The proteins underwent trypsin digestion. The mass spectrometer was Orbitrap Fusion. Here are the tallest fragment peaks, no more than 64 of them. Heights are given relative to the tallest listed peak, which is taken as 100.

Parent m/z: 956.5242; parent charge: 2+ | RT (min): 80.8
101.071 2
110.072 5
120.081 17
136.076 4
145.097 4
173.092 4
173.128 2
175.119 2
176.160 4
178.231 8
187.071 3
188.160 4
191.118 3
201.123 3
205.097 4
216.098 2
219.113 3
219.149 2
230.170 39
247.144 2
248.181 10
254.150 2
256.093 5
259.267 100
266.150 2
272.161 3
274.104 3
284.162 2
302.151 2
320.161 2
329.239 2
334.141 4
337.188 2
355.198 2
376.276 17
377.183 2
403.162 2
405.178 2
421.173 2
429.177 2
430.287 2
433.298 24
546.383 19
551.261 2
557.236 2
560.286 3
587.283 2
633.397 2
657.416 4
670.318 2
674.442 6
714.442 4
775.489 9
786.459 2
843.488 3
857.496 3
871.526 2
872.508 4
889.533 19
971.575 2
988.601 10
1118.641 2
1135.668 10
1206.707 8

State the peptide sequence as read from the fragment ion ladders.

Converting the precursor at m/z 956.5242 (2+) to neutral mass gives 1911.034 Da.

y series (read from the C-terminus; start 19.018, water plus a proton):
y1 376.276: +357.258 = K(+229.16)
y2 433.298: +57.022 = G
y3 546.383: +113.085 = L/I
y4 674.442: +128.059 = Q
y5 775.489: +101.047 = T
y6 889.533: +114.044 = N
y7 988.601: +99.068 = V
y8 1135.668: +147.067 = F
y9 1206.707: +71.039 = A
The last y ion falls 705.33 short of MH+, which corresponds to an unassigned stretch

Start at 1.007 (a proton) and follow the b series from the N-terminus:
b2 173.092: +172.085 = a mass that would fit A + T
b3 320.161: +147.069 = F
b4 377.183: +57.022 = G

Between the cleavages of b 377.183 and y 1206.707, by the precursor mass: 329.16 = an unassigned stretch

These singly charged ions give only part of the sequence: [gap 172.085]FG[gap 329.16]AFVNTQLGK[+229.1629]. I and L are not distinguished.

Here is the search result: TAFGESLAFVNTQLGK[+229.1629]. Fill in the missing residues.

172.085 = TA (calculated 172.085)
329.16 = ESL (calculated 329.159)
The whole peptide comes to 1911.030 Da, against 1911.034 measured.

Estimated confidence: 99%
Annotation: immonium Q at 101.071, immonium F at 120.081, a2 at 145.097, b2 at 173.092, tag ion at 230.170, SLA-H2O internal at 254.150, GES-H2O internal at 256.093, SLA internal at 272.161, GES internal at 274.104, b3-H2O at 302.151, b3 at 320.161, FGE internal at 334.141, y1 at 376.276, b4 at 377.183, AFGE internal at 405.178, FGES internal at 421.173, y2 at 433.298, y3 at 546.383, y4-NH3 at 657.416, y4 at 674.442, y5 at 775.489, y6-H2O at 871.526, y6-NH3 at 872.508, y6 at 889.533, y7-NH3 at 971.575, y7 at 988.601, y8-NH3 at 1118.641, y8 at 1135.668, y9 at 1206.707